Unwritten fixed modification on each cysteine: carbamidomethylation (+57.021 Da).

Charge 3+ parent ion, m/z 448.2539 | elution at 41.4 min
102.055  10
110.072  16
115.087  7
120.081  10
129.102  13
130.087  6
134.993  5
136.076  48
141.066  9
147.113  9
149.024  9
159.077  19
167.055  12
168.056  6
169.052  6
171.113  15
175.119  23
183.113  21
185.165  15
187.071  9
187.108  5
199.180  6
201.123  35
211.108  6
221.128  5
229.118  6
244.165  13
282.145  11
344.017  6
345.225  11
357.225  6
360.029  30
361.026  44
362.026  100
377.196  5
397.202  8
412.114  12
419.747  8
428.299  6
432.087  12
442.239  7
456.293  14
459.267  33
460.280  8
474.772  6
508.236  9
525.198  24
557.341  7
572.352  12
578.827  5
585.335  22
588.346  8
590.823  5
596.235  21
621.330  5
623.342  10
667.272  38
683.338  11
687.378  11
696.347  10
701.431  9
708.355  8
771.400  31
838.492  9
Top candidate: RLSVEADINGLR 0.99
Calculated mass: 1341.7365 Da
Explained intensity: 21%
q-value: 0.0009
Precursor neutral mass: 1341.740 Da
Order not shown by the fragments: R1-S3, G10-L11
Labelled peaks: 102.055 Imm-E | 175.119 y1 | 345.225 y3 | 357.225 b3 | 377.196 b7-H2O(2+) | 428.299 a4 | 442.239 y4-NH3 | 456.293 b4 | 459.267 y4 | 557.341 a5 | 572.352 y5 | 585.335 b5 | 687.378 y6 | 771.400 b7

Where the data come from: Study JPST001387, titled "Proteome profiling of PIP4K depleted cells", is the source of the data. The biological source of the sample is Homo sapiens. Sample details: strain: U2OS; material: cells. Digestion enzyme: trypsin. For these measurements the instrument was Q Exactive.